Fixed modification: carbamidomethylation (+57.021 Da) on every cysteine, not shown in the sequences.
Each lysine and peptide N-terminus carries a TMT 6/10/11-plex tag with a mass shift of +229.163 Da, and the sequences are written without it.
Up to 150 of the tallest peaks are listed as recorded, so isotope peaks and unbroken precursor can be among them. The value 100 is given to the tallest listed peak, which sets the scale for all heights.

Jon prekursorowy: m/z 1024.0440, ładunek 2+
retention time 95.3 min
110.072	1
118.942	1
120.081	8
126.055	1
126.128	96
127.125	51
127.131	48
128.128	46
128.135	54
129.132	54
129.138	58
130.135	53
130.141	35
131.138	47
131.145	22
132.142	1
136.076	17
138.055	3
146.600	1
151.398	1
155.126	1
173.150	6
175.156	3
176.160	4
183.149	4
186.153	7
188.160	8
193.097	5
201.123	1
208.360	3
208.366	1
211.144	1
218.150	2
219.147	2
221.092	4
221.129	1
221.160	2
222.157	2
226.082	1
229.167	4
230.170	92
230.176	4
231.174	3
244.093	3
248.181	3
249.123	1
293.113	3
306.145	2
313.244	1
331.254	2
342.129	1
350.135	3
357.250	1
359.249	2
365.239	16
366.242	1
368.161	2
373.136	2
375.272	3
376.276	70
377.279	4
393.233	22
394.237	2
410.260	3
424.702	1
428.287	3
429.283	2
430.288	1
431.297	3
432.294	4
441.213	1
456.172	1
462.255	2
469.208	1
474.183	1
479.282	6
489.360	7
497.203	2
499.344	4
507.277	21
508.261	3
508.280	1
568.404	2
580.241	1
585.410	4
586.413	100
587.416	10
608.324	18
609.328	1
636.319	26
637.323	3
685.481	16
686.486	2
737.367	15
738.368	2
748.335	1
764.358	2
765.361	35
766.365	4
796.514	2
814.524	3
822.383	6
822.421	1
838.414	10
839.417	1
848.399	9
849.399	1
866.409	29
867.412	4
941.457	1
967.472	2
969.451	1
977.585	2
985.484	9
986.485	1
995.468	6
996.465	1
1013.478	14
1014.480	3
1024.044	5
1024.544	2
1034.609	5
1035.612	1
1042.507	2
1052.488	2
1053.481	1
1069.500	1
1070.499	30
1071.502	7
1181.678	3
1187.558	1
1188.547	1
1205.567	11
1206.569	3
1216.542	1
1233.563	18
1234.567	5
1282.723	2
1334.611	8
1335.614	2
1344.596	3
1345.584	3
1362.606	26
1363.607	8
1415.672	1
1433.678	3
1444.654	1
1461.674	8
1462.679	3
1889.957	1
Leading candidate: YNEETFGYEVPIK (high)
PTMs: only the fixed ones; Error: +0.9 ppm; Share of listed intensity explained: 92%; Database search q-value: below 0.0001; Organism: Homo sapiens; Order taken from the database: none
Assigned peaks: y(3) 586.413; reporter ion 126.128; intact tag 230.170; y(1) 376.276; reporter ion 129.138; reporter ion 129.132; reporter ion 128.135; reporter ion 130.135; reporter ion 127.125; reporter ion 127.131; reporter ion 131.138; reporter ion 128.128; b(4) 765.361; reporter ion 130.141; b(7) 1070.499; b(5) 866.409; b(3) 636.319; b(9) 1362.606; reporter ion 131.145; b(1) 393.233; b(2) 507.277; b(8) 1233.563; a(3) 608.324; imm. Y 136.076; a(1) 365.239; y(4) 685.481; a(4) 737.367; b(6) 1013.478; a(8) 1205.567; y(3) 13C 587.416; a(5) 838.414; b(5)-H2O 848.399; a(6) 985.484; b(9) 13C 1363.607; b(10) 1461.674; imm. F 120.081; a(9) 1334.611; y(2) 489.360; b(7) 13C 1071.502; a(2) 479.282; b(6)-H2O 995.468; parent++ 1024.044; y(7) 1034.609; internal GY-CO 193.097; b(8) 13C 1234.567; b(4) 13C 766.365; internal GY 221.092; internal PI-CO 183.149; b(5) 13C 867.412; y(1) 13C 377.279; internal NE 244.093; y(5) 814.524; b(6) 13C 1014.480; b(9)-H2O 1344.596; a(10) 1433.678; internal GYE 350.135; b(3) 13C 637.323; b(10) 13C 1462.679; intact tag 13C 231.174; a(8) 13C 1206.569; y(8) 1181.678; internal YE 293.113; internal FGY 368.161; internal TFG 306.145; parent++ 13C 1024.544; b(7)-H2O 1052.488; y(1)-NH3 359.249; y(4) 13C 686.486; internal NEE 373.136; y(6) 977.585; a(9) 13C 1335.614; internal FGYE 497.203; y(5)-H2O 796.514; y(3)-H2O 568.404; y(9) 1282.723; b(1) 13C 394.237; a(4) 13C 738.368; a(7) 1042.507; b(2) 13C 508.280; a(6) 13C 986.485; internal TFGY 469.208; b(8)-NH3 1216.542; a(3) 13C 609.328; y(7) 13C 1035.612; internal NE-H2O 226.082; b(4)-NH3 748.335; b(5)-H2O 13C 849.399; b(10)-NH3 1444.654; internal TF 249.123; internal TF-CO 221.129; internal PI 211.144; a(5) 13C 839.417; b(6)-H2O 13C 996.465; reporter ion 13C 132.142; internal NEET 474.183; a(1) 13C 366.242

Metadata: The sample comes from Homo sapiens. Cleavage enzyme: trypsin. Acquired on Q Exactive HF with HCD.